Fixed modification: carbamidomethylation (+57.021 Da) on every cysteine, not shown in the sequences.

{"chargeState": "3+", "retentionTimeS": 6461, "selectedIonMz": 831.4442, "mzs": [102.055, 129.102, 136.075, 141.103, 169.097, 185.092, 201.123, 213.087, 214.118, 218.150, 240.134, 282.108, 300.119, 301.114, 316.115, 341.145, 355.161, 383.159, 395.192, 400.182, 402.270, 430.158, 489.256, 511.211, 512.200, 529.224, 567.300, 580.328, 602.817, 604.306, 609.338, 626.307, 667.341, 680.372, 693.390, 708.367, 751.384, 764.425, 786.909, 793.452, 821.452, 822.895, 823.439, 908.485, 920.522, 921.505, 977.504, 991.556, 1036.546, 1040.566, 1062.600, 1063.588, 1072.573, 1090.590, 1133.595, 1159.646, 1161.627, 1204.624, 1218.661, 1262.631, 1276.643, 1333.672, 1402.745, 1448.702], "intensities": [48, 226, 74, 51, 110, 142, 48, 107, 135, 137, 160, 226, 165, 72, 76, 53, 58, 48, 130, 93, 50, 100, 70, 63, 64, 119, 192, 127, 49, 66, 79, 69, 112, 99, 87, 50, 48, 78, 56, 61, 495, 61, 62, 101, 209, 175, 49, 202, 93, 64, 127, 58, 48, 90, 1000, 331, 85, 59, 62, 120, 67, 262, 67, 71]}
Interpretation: DPSINVIHTINEPAAVGAYQALKA [near certain, 99%]
Mods: none
Molecular formula: C111H178N30O35
Calculated monoisotopic mass: 2491.3071 Da
Precursor mass error: +1.5 ppm
Intensity explained: 56%
Backbone bonds with an ion: 16 of 23
Identified fragments: 102.055 immonium E; 136.075 immonium Y; 141.103 internal PA-CO; 169.097 internal PA; 185.092 a2; 201.123 y2-NH3; 213.087 b2; 214.118 internal NV; 218.150 y2; 240.134 internal PAA; 282.108 b3-H2O; 300.119 b3; 341.145 internal NEP; 395.192 b4-H2O; 402.270 y4; 489.256 b9^2+; 580.328 y12^2+; 602.817 b11^2+; 626.307 b6; 667.341 b12^2+; 693.390 y6; 751.384 b14^2+; 764.425 y7; 786.909 b15^2+; 821.452 y8; 920.522 y9; 977.504 b9; 991.556 y10; 1040.566 y20^2+; 1062.600 y11; 1072.573 b10-H2O; 1090.590 b10; 1159.646 y12; 1204.624 b11; 1333.672 b12; 1402.745 y14

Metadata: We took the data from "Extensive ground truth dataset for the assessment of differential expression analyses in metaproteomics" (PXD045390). Digestion: trypsin. Acquisition details: instrument Orbitrap Exploris 480, fragmentation HCD.